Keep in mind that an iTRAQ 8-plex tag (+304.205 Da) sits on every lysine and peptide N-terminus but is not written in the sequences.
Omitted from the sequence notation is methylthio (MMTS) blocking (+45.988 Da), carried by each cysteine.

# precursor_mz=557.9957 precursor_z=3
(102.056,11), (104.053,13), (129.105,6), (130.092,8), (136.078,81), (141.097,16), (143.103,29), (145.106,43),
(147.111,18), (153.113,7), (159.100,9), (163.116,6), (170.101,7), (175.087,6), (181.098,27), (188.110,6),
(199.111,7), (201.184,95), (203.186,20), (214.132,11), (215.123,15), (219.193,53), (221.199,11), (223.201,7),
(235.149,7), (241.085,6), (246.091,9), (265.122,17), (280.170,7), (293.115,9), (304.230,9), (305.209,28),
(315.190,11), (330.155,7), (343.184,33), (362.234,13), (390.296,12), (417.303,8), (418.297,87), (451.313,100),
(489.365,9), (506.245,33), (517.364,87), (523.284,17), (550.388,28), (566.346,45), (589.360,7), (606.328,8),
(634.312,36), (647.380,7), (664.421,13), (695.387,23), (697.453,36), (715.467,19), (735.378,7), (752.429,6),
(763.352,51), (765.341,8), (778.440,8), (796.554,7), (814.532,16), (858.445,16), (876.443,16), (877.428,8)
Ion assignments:
- imm. E, 102.056
- imm. Y, 136.078
- a1, 390.296
- b1, 418.297
- y1, 451.313
- a2, 489.365
- b2, 517.364
- y2, 566.346
- y3, 695.387
- b4-H2O, 697.453
- b4, 715.467
- b5, 814.532
- y4, 858.445
Rank 1: IVPTVYEDK
Conf.: 0.99
Modifications: only the fixed ones
Formula: C63[13C]14H126N16[15N]2O22
Theoretical neutral mass: 1670.9704 Da
Mass error: -3.1 ppm
Explained intensity: 39%
Protein: Endoplasmic reticulum-Golgi intermediate compartment protein 1 (ERGIC1, Q969X5)
Species: Homo sapiens

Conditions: Source organism: Homo sapiens. Conditions of this sample: strain: Calu-3; material: cells. Cleaved with trypsin. The measurements were made on TripleTOF 5600.